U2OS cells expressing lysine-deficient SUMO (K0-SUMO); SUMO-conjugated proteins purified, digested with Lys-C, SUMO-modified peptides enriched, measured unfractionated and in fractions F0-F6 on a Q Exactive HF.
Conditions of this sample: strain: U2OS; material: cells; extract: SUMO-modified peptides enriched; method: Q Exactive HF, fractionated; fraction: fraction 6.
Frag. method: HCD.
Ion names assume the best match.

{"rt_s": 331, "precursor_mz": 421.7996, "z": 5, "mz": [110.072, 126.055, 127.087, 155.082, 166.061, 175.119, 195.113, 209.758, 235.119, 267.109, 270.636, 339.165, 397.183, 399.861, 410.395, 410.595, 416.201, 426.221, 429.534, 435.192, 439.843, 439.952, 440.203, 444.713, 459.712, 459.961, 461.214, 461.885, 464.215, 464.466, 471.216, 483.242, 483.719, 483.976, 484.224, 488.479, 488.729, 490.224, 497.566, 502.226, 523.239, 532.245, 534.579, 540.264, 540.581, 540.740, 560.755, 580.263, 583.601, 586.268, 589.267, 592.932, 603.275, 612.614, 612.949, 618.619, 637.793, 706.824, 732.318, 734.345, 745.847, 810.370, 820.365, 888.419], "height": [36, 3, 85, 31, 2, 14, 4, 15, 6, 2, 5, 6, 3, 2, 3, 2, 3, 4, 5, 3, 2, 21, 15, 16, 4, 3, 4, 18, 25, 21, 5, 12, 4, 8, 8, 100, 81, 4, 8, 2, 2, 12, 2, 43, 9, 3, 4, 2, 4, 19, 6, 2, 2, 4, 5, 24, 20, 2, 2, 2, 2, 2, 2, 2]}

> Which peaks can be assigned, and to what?
175.119	y1
426.221	y4
483.242	y5
540.264	y6
270.636	y6 2+
339.165	y7 2+
734.345	y8
416.201	y9 2+
888.419	y10
444.713	y10 2+
502.226	y11 2+
745.847	y15 2+
497.566	y15 3+
810.370	y16 2+
540.581	y16 3+
586.268	y17 3+
618.619	y18 3+
410.395	y20 5+
155.082	b2
637.793	b12 2+
523.239	y6-NH3
127.087	a2
195.113	internal PP
235.119	internal PH
267.109	internal HE
461.214	internal PPHE
110.072	Imm-H
410.595	y20 5+ iso1

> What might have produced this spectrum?
GPPPHEHRGHDGPGHGGGGHR, probability 99%